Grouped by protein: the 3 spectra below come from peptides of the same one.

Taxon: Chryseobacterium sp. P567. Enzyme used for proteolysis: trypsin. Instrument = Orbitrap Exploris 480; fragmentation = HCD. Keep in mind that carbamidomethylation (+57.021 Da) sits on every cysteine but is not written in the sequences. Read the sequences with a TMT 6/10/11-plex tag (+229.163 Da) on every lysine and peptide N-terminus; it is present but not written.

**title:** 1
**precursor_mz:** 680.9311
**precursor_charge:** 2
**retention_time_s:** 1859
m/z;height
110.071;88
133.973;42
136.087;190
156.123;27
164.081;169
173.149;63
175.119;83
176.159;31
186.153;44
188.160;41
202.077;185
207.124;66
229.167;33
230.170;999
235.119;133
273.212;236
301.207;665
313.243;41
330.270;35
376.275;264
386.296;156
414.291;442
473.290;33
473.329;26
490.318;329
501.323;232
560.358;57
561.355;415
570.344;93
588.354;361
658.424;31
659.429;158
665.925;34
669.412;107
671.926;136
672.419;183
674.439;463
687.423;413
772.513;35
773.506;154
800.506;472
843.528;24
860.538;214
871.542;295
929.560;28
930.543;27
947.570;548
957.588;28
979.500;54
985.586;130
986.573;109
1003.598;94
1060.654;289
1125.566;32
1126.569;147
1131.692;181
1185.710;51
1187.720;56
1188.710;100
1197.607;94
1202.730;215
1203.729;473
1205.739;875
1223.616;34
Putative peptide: AISSVLANK, 99%
Assignments:
- 376.28: y1
- 490.32: y2
- 561.36: y3
- 674.44: y4
- 773.51: y5
- 860.54: y6
- 947.57: y7
- 1060.65: y8
- 301.21: b1
- 414.29: b2
- 501.32: b3
- 588.35: b4
- 687.42: b5
- 800.51: b6
- 871.54: b7
- 985.59: b8
- 473.29: y2-17
- 929.56: y7-18
- 930.54: y7-17
- 570.34: b4-18
- 669.41: b5-18
- 273.21: a1
- 386.30: a2
- 473.33: a3
- 560.36: a4
- 659.43: a5
- 772.51: a6
- 957.59: a8
- 671.93: precursor-18^2+
- 672.42: precursor-17^2+
- 230.17: tag ion

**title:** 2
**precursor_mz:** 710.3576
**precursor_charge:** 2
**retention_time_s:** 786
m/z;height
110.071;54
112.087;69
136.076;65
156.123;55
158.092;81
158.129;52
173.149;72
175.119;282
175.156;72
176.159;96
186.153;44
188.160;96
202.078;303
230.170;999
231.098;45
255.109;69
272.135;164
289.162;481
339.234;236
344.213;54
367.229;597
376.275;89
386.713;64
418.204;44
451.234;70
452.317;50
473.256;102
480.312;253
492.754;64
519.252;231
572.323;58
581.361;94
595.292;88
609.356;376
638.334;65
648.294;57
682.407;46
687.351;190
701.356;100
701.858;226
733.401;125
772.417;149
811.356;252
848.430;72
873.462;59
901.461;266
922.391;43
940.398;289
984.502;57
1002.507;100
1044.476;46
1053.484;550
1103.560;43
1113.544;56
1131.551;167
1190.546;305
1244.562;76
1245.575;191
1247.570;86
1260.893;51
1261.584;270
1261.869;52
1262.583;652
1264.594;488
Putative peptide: HIEYETENR, 99%
Assignments:
- 175.12: y1
- 289.16: y2
- 418.20: y3
- 519.25: y4
- 648.29: y5
- 811.36: y6
- 940.40: y7
- 1053.48: y8
- 367.23: b1
- 480.31: b2
- 609.36: b3
- 772.42: b4
- 386.71: b4^2+
- 901.46: b5
- 451.23: b5^2+
- 1002.51: b6
- 1131.55: b7
- 158.09: y1-17
- 272.14: y2-17
- 922.39: y7-18
- 984.50: b6-18
- 492.75: b6-18^2+
- 1113.54: b7-18
- 339.23: a1
- 452.32: a2
- 581.36: a3
- 873.46: a5
- 1103.56: a7
- 701.36: precursor-18^2+
- 231.10: ET internal
- 110.07: Imm-H
- 112.09: Imm-R-17
- 136.08: Imm-Y
- 230.17: tag ion

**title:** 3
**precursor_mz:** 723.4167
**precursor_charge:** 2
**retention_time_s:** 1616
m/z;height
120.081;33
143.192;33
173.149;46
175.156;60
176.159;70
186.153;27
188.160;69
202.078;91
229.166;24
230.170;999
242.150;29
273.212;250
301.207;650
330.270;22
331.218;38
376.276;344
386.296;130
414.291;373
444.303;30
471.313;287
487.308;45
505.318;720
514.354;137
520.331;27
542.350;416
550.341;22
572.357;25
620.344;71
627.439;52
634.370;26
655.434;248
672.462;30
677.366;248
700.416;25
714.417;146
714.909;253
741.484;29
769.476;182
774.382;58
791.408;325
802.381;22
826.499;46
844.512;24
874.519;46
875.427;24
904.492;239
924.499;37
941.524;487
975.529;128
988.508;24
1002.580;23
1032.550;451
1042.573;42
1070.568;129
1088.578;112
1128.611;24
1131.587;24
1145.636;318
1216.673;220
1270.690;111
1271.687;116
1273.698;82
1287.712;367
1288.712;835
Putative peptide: ALGALNGDEK, 90%
Assignments:
- 376.28: y1
- 505.32: y2
- 620.34: y3
- 677.37: y4
- 791.41: y5
- 904.49: y6
- 975.53: y7
- 1032.55: y8
- 1145.64: y9
- 301.21: b1
- 414.29: b2
- 471.31: b3
- 542.35: b4
- 655.43: b5
- 769.48: b6
- 826.50: b7
- 941.52: b8
- 1070.57: b9
- 487.31: y2-18
- 774.38: y5-17
- 1128.61: y9-17
- 924.50: b8-17
- 273.21: a1
- 386.30: a2
- 514.35: a4
- 627.44: a5
- 741.48: a6
- 1042.57: a9
- 714.42: precursor-18^2+
- 714.91: precursor-17^2+
- 242.15: LGA internal
- 230.17: tag ion

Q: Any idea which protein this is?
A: Elongation factor Tu (tuf, A0A0N0ZV85, Chryseobacterium indologenes).

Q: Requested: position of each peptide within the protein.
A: AISSVLANK (31-39), HIEYETENR (67-75), ALGALNGDEK (175-184).

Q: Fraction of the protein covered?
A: 7%, that is 28 of 395 residues.